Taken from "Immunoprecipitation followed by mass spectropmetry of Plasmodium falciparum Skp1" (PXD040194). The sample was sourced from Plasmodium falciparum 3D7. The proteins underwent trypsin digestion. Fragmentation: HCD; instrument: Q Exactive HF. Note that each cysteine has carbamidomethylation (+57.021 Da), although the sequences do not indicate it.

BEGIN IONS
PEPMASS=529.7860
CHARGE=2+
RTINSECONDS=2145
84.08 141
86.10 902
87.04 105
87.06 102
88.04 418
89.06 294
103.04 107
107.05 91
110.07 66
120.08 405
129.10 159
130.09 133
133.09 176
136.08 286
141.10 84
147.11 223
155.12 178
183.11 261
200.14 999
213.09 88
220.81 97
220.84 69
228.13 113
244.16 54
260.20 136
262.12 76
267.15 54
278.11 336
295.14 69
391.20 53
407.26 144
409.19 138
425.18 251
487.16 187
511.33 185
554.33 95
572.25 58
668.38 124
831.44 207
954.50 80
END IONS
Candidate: NLYNFFLK
Posterior probability: 99%
Next best: none in contention
Modified residues: none
Error: -2.1 ppm
Cleavages seen: 6 of 7
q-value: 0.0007
Peak annotations:
m/z 84.08: imm. K-NH3
m/z 86.10: imm. L/I
m/z 87.06: a1
m/z 120.08: imm. F
m/z 129.10: y1-H2O
m/z 130.09: y1-NH3
m/z 136.08: imm. Y
m/z 147.11: y1
m/z 200.14: a2
m/z 228.13: b2
m/z 260.20: y2
m/z 262.12: internal NF
m/z 267.15: internal FF-CO
m/z 278.11: internal YN
m/z 295.14: internal FF
m/z 391.20: b3
m/z 407.26: y3
m/z 409.19: internal NFF
m/z 425.18: internal YNF
m/z 554.33: y4
m/z 572.25: internal YNFF
m/z 668.38: y5
m/z 831.44: y6